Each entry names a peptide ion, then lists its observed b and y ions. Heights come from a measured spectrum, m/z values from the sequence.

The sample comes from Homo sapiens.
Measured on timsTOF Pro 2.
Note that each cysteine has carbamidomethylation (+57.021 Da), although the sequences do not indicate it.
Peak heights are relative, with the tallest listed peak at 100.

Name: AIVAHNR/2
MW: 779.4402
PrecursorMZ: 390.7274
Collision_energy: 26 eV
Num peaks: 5
185.128 50 b2
289.162 34 y2
426.221 63 y3
497.258 84 y4
596.326 100 y5

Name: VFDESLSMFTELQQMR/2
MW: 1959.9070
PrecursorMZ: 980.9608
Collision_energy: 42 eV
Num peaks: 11
362.171 35 b3
434.218 19 y3
562.277 60 y4
578.246 22 b5
905.451 56 y7
1052.519 100 y8
1183.560 36 y9
1270.592 35 y10
1286.561 60 b11
1383.676 81 y11
1470.708 95 y12

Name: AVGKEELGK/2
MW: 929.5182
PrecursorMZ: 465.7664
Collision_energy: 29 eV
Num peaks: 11
204.134 35 y2
317.218 76 y3
356.229 32 b4
446.261 40 y4
485.272 19 b5
575.304 43 y5
614.314 81 b6
703.398 7 y6
727.398 8 b7
760.420 100 y7
859.488 17 y8

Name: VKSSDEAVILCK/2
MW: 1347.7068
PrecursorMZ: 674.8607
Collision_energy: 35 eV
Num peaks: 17
228.171 21 b2
307.143 54 y2
315.203 9 b3
420.228 70 y3
517.262 9 b5
533.312 40 y4
632.380 8 y5
646.304 79 b6
703.417 50 y6
717.341 30 b7
816.410 34 b8
832.460 24 y7
929.494 38 b9
947.487 32 y8
1034.519 59 y9
1042.578 10 b10
1121.551 100 y10

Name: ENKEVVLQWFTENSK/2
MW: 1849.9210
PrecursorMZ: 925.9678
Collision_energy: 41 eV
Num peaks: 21
244.093 65 b2
348.188 38 y3
477.230 45 y4
501.230 51 b4
578.278 91 y5
600.299 65 b5
699.367 12 b6
725.346 48 y6
812.451 100 b7
911.426 27 y7
940.510 11 b8
1039.484 47 y8
1126.589 33 b9
1152.568 33 y9
1251.637 64 y10
1273.658 40 b10
1350.705 11 y11
1374.705 28 b11
1479.748 55 y12
1503.748 25 b12
1617.791 12 b13

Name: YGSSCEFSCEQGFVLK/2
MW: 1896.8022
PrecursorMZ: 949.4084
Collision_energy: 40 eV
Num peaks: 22
260.197 29 y2
308.124 47 b3
359.265 91 y3
395.156 25 b4
506.334 11 y4
555.187 11 b5
563.355 27 y5
684.229 24 b6
691.414 41 y6
820.456 100 y7
831.298 11 b7
918.330 54 b8
980.487 23 y8
1067.519 48 y9
1078.360 25 b9
1207.403 27 b10
1214.587 13 y10
1335.462 40 b11
1343.630 24 y11
1590.693 11 y13
1638.620 89 b14
1677.725 12 y14

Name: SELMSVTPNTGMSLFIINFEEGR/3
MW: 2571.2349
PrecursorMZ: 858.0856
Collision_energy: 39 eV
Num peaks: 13
330.166 68 b3
432.714 95 y7++
461.206 41 b4
637.294 41 y5
647.307 39 b6
748.355 22 b7
751.337 100 y6
864.421 78 y7
864.425 58 y15++
963.475 41 y17++
977.505 36 y8
1056.525 22 y19++
1124.573 44 y9

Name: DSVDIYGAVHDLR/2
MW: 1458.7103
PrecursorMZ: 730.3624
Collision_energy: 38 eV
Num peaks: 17
288.203 19 y2
302.135 11 b3
403.230 34 y3
417.162 74 b4
530.246 10 b5
540.289 6 y4
639.357 25 y5
693.309 10 b6
710.394 25 y6
767.416 36 y7
821.368 13 b8
930.479 100 y8
1043.563 20 y9
1057.495 27 b10
1158.590 24 y10
1172.522 16 b11
1285.606 12 b12

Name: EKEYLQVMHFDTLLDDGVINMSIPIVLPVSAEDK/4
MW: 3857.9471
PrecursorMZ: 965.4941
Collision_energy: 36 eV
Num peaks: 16
262.140 8 y2
584.335 54 y11++
640.877 27 y12++
745.373 17 y7
858.457 30 y8
957.525 28 y9
1017.977 40 b17++
1067.512 9 b18++
1124.054 38 b19++
1167.662 100 y11
1181.075 43 b20++
1290.111 48 b22++
1346.653 21 b23++
1367.778 7 y13
1501.256 49 b26++
1634.788 20 b13

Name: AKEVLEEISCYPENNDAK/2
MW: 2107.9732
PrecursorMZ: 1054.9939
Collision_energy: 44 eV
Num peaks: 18
329.182 89 b3
333.177 50 y3
428.250 46 b4
541.334 50 b5
561.263 30 y5
670.377 53 b6
690.305 31 y6
787.358 66 y7
799.420 14 b7
912.504 51 b8
950.421 14 y8
999.536 29 b9
1110.452 49 y9
1159.566 17 b10
1197.484 100 y10
1322.630 34 b11
1568.653 17 y13
1681.737 43 y14

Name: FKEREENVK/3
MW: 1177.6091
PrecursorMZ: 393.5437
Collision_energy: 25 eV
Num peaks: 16
246.181 50 y2
281.161 22 b4++
360.224 100 y3
387.709 63 y6++
405.213 12 b3
410.203 94 b6++
452.230 75 y7++
467.225 28 b7++
489.267 13 y4
516.278 89 y8++
516.759 44 b8++
561.314 47 b4
690.357 32 b5
819.400 51 b6
903.453 59 y7
933.442 75 b7

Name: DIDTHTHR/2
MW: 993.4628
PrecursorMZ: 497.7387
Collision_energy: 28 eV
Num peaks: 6
413.226 100 y3
445.193 47 b4
550.284 27 y4
651.332 15 y5
683.299 30 b6
766.359 63 y6

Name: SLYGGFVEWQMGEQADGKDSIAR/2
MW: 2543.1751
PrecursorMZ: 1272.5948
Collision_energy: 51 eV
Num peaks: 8
421.208 82 b4
446.272 47 y4
561.299 89 y5
746.416 22 y7
1039.488 53 b9
1060.538 45 y10
1377.643 100 y13
1691.781 24 y15